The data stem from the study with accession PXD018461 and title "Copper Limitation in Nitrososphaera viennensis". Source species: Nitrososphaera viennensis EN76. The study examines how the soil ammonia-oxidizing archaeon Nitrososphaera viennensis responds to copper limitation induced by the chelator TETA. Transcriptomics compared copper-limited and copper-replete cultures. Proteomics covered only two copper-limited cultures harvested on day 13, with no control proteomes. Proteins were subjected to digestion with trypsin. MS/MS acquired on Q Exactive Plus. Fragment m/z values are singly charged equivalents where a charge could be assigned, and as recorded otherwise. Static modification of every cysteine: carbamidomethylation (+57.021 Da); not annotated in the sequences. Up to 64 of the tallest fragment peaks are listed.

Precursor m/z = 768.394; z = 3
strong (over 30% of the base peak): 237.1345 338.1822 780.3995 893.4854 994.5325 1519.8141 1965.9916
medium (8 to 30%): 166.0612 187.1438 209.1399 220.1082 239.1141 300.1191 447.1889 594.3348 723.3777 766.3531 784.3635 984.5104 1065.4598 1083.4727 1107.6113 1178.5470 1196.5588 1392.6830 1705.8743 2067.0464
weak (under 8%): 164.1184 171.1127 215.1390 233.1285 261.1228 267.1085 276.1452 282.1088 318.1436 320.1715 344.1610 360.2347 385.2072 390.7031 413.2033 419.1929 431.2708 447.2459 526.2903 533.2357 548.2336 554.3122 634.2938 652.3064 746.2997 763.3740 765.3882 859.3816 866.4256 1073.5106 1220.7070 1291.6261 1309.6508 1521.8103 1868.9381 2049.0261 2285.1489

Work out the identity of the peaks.
360.2347 -> y3; 431.2708 -> y4; 594.3348 -> y5; 723.3777 -> y6; 780.3995 -> y7; 390.7031 -> y7++; 893.4854 -> y8; 447.2459 -> y8++; 994.5325 -> y9; 1107.6113 -> y10; 554.3122 -> y10++; 1220.7070 -> y11; 1519.8141 -> y14; 1705.8743 -> y16; 1868.9381 -> y17; 1965.9916 -> y18; 2067.0464 -> y19; 237.1345 -> b2; 338.1822 -> b3; 784.3635 -> b7; 1083.4727 -> b10; 1196.5588 -> b11; 1309.6508 -> b12; 763.3740 -> y7-NH3; 2049.0261 -> y19-H2O; 320.1715 -> b3-H2O; 766.3531 -> b7-H2O; 1065.4598 -> b10-H2O; 533.2357 -> b10-H2O++; 1178.5470 -> b11-H2O; 1291.6261 -> b12-H2O; 1392.6830 -> b13-H2O; 209.1399 -> a2; 171.1127 -> int IG; 187.1438 -> int IT-CO; 215.1390 -> int IT; 233.1285 -> int PY-CO; 239.1141 -> int HT; 261.1228 -> int PY; 282.1088 -> int PSD-H2O; 300.1191 -> int PSD; 318.1436 -> int PYG; 413.2033 -> int PSDL; 419.1929 -> int TPYG; 447.1889 -> int PYGE; 526.2903 -> int PSDLI

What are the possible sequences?
VHTPYGEPSDLITIGEYAGRK
P(correct): 99%

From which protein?
Purine nucleoside phosphorylase (NVIE_017220, A0A060HR46), residues 28 to 48.

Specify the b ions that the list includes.
b2, b3, b7, b10, b11 and b12.